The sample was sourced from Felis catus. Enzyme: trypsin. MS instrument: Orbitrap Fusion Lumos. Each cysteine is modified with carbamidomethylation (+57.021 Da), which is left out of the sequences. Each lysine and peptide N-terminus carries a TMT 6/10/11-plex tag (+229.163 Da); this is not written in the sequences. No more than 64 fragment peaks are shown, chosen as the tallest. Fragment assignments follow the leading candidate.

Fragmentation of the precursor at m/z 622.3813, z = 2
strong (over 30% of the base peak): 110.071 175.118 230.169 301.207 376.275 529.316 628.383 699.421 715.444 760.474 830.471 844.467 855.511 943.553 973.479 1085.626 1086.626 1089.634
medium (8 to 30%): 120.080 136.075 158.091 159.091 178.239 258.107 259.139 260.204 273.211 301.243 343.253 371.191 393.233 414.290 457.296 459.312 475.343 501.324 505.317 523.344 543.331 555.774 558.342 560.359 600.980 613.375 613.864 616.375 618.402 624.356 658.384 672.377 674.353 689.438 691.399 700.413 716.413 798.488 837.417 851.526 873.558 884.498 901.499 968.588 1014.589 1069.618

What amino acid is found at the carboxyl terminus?
Arginine, i.e. R.

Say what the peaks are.
175.118 y1 +R, 616.375 y6, 715.444 y7 +V, 830.471 y8 +D, 943.553 y9 +L, 301.207 b1 +A, 414.290 b2 +L, 529.316 b3 +D, 628.383 b4 +V, 699.421 b5 +A, 798.488 b6 +V, 855.511 b7 +G, 968.588 b8 +I, 158.091 y1-NH3, 259.139 y2-NH3, 273.211 a1, 501.324 a3, 613.375 precursor-H2O^2, 613.864 precursor-NH3^2, 230.169 cleaved tag

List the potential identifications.
1. ALDVAVGITR: 99%